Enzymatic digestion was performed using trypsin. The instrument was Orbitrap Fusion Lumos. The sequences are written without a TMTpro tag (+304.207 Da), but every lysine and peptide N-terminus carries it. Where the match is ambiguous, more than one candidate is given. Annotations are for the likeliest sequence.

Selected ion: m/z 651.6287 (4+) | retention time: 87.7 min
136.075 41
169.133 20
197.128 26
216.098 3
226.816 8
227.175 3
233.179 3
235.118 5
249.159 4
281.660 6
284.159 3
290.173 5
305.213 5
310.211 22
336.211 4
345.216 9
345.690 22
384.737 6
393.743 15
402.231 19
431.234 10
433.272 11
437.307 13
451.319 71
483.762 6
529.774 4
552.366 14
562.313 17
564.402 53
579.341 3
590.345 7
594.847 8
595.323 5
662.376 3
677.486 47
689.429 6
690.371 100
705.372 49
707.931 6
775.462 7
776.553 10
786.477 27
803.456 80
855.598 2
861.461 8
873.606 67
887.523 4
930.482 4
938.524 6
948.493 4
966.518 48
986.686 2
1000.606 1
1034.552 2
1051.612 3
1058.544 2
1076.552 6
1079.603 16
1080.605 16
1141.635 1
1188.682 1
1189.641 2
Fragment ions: 305.213 = intact tag, 336.211 = y3-H2O 2+, 345.216 = y3 2+, 384.737 = y4-H2O 2+, 393.743 = y4 2+, 451.319 = y1, 552.366 = y2, 590.345 = b3, 594.847 = y8 2+, 689.429 = y3, 705.372 = b4, 707.931 = y10 2+, 786.477 = y4, 861.461 = b6, 887.523 = y5, 930.482 = b7-H2O, 948.493 = b7, 1000.606 = y6, 1058.544 = b8-H2O, 1076.552 = b8, 1188.682 = y8, 1189.641 = b9
Candidates:
#1 DGLDVGSQLLLSTLTPHTK [0.99]
Modifications: only the fixed ones | Elemental formula: C103[13C]14H197N25[15N]4O36 | Calculated monoisotopic mass: 2602.4827 Da | Precursor error: +1.1 ppm | Intensity explained: 26% | Neutral mass: 2602.486 Da
Looks chimeric with: GAEQIYIPVLIK, 3+, precursor 651.41. Ions: 433.272 = b2, 562.313 = b3, 564.402 = y2, 677.486 = y3, 690.371 = b4, 776.553 = y4, 803.456 = b5, 873.606 = y5, 966.518 = b6, 986.686 = y6, 1079.603 = b7